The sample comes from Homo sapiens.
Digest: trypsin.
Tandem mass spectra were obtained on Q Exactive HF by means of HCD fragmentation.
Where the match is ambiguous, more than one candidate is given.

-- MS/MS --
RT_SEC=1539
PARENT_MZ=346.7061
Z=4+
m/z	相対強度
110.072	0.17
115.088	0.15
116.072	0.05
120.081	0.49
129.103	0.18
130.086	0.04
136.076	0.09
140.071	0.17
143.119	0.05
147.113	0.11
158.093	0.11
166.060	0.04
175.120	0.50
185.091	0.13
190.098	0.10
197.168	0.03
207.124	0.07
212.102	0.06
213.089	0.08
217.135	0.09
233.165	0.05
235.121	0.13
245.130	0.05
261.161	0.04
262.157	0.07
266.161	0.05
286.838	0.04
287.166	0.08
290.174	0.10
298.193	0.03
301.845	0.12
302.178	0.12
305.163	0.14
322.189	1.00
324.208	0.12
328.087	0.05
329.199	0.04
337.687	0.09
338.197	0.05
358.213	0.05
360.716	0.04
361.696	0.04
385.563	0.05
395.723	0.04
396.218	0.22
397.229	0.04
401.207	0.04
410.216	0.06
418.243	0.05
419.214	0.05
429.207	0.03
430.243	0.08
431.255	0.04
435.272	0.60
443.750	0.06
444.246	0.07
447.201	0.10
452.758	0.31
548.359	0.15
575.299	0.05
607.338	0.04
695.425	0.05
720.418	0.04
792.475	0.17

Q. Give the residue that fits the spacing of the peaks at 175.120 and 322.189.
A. They sit 147.069 apart, and that matches phenylalanine (F) (residue mass 147.068).

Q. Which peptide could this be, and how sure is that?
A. QTPHKPFLLFR
Estimated confidence: near certain, 99%

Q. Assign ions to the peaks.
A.
* 175.120 = y1
* 322.189 = y2
* 435.272 = y3
* 548.359 = y4
* 695.425 = y5
* 792.475 = y6
* 385.563 = y9 3+
* 158.093 = y1-NH3
* 305.163 = y2-NH3
* 418.243 = y3-NH3
* 212.102 = b2-H2O
* 213.089 = b2-NH3
* 447.201 = b4-NH3
* 575.299 = b5-NH3
* 410.216 = b7-NH3 2+
* 207.124 = int PH-CO
* 217.135 = int PF-CO
* 233.165 = int FL-CO
* 235.121 = int PH
* 245.130 = int PF
* 261.161 = int FL
* 266.161 = int HK
* 358.213 = int PFL
* 607.338 = int PHKPF
* 720.418 = int PHKPFL
* 110.072 = imm. H
* 120.081 = imm. F

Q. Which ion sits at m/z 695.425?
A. m/z 695.425, ion y5, the last 5 residues (FLLFR), charge 1+.

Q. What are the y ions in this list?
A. y1, y2, y3, y4, y5, y6 and y9.

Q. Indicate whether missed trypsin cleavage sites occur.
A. No.